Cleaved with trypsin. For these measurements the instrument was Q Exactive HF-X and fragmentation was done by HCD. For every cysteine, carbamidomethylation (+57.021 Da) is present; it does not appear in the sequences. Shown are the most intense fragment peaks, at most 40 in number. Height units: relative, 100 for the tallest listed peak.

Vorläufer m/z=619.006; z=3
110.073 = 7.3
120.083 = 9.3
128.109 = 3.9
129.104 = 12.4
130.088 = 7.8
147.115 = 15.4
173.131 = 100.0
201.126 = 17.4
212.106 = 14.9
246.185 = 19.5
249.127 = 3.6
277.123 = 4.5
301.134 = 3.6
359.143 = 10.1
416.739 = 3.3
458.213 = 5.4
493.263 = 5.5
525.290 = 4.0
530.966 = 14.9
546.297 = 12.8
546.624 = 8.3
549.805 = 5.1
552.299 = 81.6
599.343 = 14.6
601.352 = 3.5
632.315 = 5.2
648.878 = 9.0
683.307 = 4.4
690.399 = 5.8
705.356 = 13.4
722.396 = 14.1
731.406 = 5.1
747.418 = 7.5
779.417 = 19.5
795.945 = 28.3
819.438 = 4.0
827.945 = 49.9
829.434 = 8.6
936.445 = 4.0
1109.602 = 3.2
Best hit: SIPNM(+15.99)VVIRPADGNEVK
Certainty: secure
Chemical formula: C79H135N23O26S; Intensity explained: 81%; Backbone bonds with an ion: 10 of 16; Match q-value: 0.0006; Protein: Transketolase (tkt, A0A1D2K664); Protein's organism: Brochothrix thermosphacta; Neutral mass: 1853.996 Da
Fragment ions:
| m/z | ion |
|---|---|
| 147.115 | y1 |
| 246.185 | y2 |
| 546.297 | y5 |
| 493.263 | y9^2 |
| 549.805 | y10^2 |
| 599.343 | y11^2 |
| 648.878 | y12^2 |
| 722.396 | y13^2 |
| 779.417 | y14^2 |
| 827.945 | y15^2 |
| 552.299 | y15^3 |
| 201.126 | b2 |
| 129.104 | y1-H2O |
| 130.088 | y1-NH3 |
| 690.399 | y13-CH4SO^2 |
| 747.418 | y14-CH4SO^2 |
| 795.945 | y15-CH4SO^2 |
| 819.438 | y15-NH3^2 |
| 173.131 | a2 |
| 212.106 | internal PN |
| 359.143 | internal PNM(+15.99) |
| 458.213 | internal PNM(+15.99)V |